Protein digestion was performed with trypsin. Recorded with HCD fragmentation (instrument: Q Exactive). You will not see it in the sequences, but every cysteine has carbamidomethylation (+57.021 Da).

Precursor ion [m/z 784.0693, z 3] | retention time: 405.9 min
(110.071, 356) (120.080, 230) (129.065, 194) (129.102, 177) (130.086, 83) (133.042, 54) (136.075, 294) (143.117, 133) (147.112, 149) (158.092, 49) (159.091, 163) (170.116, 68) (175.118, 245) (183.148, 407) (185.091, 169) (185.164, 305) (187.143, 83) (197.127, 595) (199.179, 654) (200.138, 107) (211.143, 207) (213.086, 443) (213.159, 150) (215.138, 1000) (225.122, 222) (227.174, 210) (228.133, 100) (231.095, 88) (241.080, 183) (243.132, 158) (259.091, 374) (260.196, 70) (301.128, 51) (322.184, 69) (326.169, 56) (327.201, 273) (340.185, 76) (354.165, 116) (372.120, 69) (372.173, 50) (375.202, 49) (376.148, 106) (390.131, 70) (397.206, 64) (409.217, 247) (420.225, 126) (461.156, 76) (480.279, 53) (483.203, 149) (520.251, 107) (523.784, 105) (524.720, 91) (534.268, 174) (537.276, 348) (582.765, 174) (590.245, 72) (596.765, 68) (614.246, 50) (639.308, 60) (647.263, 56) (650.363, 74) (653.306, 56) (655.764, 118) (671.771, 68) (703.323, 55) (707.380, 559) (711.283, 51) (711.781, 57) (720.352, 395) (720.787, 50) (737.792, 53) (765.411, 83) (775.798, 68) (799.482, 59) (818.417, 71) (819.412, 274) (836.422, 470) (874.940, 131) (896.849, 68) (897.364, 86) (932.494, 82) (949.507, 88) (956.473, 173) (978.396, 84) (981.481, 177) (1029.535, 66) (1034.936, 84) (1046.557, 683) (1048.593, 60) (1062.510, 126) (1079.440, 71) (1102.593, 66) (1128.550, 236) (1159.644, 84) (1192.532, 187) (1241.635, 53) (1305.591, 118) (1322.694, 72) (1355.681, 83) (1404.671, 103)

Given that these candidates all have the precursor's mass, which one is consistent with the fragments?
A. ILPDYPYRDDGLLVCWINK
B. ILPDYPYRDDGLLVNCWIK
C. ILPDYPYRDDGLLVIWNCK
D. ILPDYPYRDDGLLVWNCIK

D, peptide ILPDYPYRDDGLLVWNCIK.

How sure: 99%
Peak annotations: 129.102 y1-H2O, 130.086 y1-NH3, 133.042 C(cam) immonium, 136.075 Y immonium, 147.112 y1, 159.091 W immonium, 199.179 a2, 227.174 b2, 260.196 y2, 326.169 internal LPD, 376.148 internal PDY, 420.225 y3, 461.156 internal WNC, 534.268 y4, 653.306 b11++, 703.323 y5-NH3, 720.352 y5, 819.412 y6, 874.940 y14++, 932.494 y7, 956.473 y15++, 1062.510 y17++, 1102.593 y9, 1305.591 b11